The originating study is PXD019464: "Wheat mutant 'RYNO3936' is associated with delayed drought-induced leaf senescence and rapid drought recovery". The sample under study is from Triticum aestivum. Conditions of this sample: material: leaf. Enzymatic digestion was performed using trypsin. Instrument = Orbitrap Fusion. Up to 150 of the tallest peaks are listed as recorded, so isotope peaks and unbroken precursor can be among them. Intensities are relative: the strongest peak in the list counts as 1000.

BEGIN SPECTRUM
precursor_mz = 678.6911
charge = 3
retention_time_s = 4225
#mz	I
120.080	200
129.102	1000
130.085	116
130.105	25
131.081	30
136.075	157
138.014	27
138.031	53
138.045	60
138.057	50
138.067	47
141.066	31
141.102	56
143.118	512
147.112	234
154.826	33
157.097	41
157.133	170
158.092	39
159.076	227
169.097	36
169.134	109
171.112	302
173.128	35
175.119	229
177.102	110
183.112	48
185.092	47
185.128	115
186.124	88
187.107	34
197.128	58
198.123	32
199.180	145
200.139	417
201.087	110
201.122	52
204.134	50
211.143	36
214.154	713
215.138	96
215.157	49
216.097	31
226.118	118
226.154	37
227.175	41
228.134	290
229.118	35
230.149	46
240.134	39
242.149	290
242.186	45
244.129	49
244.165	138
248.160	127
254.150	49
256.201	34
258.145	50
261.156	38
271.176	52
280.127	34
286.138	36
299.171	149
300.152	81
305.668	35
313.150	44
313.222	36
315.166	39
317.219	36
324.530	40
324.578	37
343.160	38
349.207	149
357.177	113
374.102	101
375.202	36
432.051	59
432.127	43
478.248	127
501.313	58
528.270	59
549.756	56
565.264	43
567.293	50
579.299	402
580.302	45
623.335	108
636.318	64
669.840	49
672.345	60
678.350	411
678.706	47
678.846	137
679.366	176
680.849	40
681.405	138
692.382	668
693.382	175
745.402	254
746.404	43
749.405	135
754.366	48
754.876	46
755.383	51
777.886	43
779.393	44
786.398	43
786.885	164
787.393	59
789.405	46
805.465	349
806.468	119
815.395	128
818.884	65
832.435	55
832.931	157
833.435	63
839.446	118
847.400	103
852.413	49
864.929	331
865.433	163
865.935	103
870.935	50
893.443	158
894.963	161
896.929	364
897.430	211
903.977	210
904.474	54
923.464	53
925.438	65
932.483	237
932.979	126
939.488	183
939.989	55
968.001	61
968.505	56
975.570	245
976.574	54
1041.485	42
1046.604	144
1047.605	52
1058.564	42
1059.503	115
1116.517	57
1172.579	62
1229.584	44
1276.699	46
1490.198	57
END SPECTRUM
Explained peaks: 147.11 y1, 248.16 y2, 349.21 y3, 478.25 y4, 579.30 y5, 692.38 y6, 805.47 y7, 975.57 y9, 1046.60 y10, 1276.70 y12, 839.45 y16++, 903.98 y17++, 939.49 y18++, 157.10 b1, 228.13 b2, 357.18 b3, 1059.50 b10, 1116.52 b11, 130.09 y1-NH3, 230.15 y2-H2O, 894.96 y17-H2O++, 1041.49 b10-H2O, 549.76 b11-H2O++, 129.10 a1, 200.14 a2, 242.15 AGL internal, 130.11 a1 13C, 580.30 y5 13C, 693.38 y6 13C, 806.47 y7 13C, 904.47 y17++ 13C, 939.99 y18++ 13C, 976.57 y9 13C, 1047.61 y10 13C
Possible peptides:
- (+57.02)-VAEASDKTEAGLILTETTK (0.75)
- VAE(+57.02)ASDKTEAGLILTETTK (0.05)
- other (0.20)
Precursor neutral mass: 2033.051 Da